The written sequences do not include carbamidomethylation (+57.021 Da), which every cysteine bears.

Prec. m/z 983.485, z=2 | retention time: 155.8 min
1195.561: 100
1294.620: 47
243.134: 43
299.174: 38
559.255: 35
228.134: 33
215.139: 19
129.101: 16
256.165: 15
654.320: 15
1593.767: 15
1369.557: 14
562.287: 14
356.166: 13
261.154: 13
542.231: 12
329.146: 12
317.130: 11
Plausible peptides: {"ELMANLVSMQSSLSDVNK": "probable"}
PTMs: none; Molecular formula: C81H140N22O30S2; Calculated mass: 1964.9547 Da; Explained intensity: 82%; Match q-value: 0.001
Explained peaks:
129.101: y1-H2O
215.139: a2
228.134: internal NL
243.134: b2
261.154: y2
317.130: internal MAN
329.146: internal DVN
356.166: b3-H2O
542.231: b5-NH3
559.255: b5
562.287: y5
654.320: b6-H2O
1195.561: y11
1294.620: y12

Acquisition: Protease: trypsin. The instrument used was Q Exactive.